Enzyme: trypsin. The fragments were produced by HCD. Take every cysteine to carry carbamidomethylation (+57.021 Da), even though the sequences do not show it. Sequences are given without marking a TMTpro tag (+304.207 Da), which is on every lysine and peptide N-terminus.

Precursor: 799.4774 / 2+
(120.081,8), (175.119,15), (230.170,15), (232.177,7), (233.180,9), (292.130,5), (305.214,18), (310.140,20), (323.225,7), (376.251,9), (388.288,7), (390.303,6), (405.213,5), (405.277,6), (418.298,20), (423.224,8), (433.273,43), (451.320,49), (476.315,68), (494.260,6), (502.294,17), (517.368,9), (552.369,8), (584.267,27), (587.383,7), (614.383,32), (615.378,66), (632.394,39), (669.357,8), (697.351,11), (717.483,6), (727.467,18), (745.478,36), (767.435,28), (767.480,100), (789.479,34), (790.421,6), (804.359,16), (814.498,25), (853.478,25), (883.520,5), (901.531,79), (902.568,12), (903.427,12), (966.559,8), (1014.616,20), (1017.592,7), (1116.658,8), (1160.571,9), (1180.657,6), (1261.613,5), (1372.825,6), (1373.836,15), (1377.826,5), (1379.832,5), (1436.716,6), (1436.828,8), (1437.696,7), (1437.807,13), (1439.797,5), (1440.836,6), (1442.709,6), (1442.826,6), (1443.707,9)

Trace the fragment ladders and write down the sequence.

Neutral mass 1596.940 Da (precursor m/z 799.4774, 2+).

The y ladder begins at 19.018 (water plus a proton) and is read from the C-terminus:
y1 451.320: +432.302 = K(+304.21)
y2 552.369: +101.049 = T
y(n) 853.478: +301.109 = perhaps D + W (order unknown)
y(n) 966.559: +113.081 = L/I
y(n) 1180.657: +214.098 = perhaps D + V (order unknown)
From the last y ion to the intact peptide (MH+): 417.29 = L/I with the terminal +304.21

b series, reading in from the N-terminus, initial value a proton (1.007):
b1 418.298: +417.291 = L/I with the terminal +304.21
b2 517.368: +99.070 = V
b3 632.394: +115.026 = D
b4 745.478: +113.084 = L/I

So far the sequence reads LVDL<301.109>TK, with masses in place of the unread parts. Mass does not tell L from I, so L stands for either.

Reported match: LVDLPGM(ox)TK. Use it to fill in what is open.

The gap of 301.109 is PGM(ox), calculated 301.110.
Whole peptide: calculated 1596.941 Da, measured 1596.940.

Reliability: strong, 90%
Competing matches: LVDLP(ox)GMTK - very weak, 10%
Ions assigned for the leading candidate: 767.480 (precursor-CH4SO^2), 451.320 (y1), 632.394 (b3), 745.478 (b4), 789.479 (y5-CH4SO), 614.383 (b3-H2O), 853.478 (y5), 418.298 (b1), 305.214 (intact tag), 727.467 (b4-H2O), 902.568 (y6-CH4SO), 517.368 (b2), 966.559 (y6), 1116.658 (y8-CH4SO), 552.369 (y2), 1017.592 (y7-CH4SO), 717.483 (a4), 390.303 (a1), 1180.657 (y8)